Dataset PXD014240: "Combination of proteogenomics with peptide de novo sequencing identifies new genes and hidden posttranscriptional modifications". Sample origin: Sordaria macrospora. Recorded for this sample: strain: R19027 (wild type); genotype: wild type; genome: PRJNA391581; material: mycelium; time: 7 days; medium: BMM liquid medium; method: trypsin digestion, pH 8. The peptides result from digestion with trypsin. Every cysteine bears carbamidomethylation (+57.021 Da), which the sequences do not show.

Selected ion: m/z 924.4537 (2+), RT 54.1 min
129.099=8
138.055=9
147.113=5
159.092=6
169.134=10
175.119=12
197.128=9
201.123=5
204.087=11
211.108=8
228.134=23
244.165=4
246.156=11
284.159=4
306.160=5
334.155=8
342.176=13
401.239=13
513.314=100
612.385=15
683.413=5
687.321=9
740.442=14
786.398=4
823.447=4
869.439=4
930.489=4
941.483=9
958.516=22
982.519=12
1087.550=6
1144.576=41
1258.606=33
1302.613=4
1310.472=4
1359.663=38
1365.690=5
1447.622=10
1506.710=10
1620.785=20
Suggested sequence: VQNFTNGEW[Dioxidation]GAVPAVAR
Match probability: 90%
Elemental formula: C81H122N24O26
Calculated monoisotopic mass: 1846.8962 Da
Precursor error: -1.8 ppm
Cleavages seen: 13 of 16
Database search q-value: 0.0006
Source protein: Aconitate hydratase, mitochondrial (SMACR_03518, A0A8S9A201)
Protein's organism: Sordaria macrospora
Measured neutral mass: 1846.893 Da
Residues the ladder does not order: V1-Q2, P13-V15
Identified fragments: 175.119 = y1, 246.156 = y2, 513.314 = y5, 612.385 = y6, 683.413 = y7, 740.442 = y8, 958.516 = y9, 1087.550 = y10, 1144.576 = y11, 1258.606 = y12, 1359.663 = y13, 1620.785 = y15, 228.134 = b2, 342.176 = b3, 941.483 = y9-NH3, 211.108 = b2-NH3, 169.134 = internal-VP-CO, 197.128 = internal-VP, 159.092 = Imm-W